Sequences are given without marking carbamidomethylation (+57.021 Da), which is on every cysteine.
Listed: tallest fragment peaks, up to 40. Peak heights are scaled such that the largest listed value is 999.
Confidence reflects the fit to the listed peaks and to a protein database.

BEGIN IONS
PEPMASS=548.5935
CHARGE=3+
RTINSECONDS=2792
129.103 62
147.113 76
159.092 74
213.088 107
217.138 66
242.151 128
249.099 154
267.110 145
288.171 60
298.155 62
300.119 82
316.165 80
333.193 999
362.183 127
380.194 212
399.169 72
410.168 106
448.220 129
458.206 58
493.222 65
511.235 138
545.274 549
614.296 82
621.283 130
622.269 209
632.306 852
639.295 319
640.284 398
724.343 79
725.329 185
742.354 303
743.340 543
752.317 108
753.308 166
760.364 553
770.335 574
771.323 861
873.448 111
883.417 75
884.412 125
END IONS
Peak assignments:
147.113 y1
333.193 y2
448.220 y3
545.274 y4
632.306 y5
760.364 y6
873.448 y7
267.110 b2
380.194 b3
511.235 b4
639.295 b5
770.335 b6
883.417 b7
129.103 y1-H2O
316.165 y2-NH3
614.296 y5-H2O
742.354 y6-H2O
743.340 y6-NH3
249.099 b2-H2O
362.183 b3-H2O
493.222 b4-H2O
621.283 b5-H2O
622.269 b5-NH3
752.317 b6-H2O
753.308 b6-NH3
213.088 int(PD)
242.151 int(LQ)
300.119 int(SPD)
399.169 int(PDW)
159.092 imm. W
Possible peptides:
* EHIMQMLQSPDWK picked at isotope +1 85%
Modifications: none
Formula: C72H111N19O21S2
Calculated monoisotopic mass: 1641.7643 Da
Explained intensity: 78%
Protein: Ran-binding protein 6 (RANBP6, O60518)
Measured neutral mass: 1642.759 Da (M+1 peak)

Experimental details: Sample from Homo sapiens. Digestion was done with trypsin. Frag. method: HCD.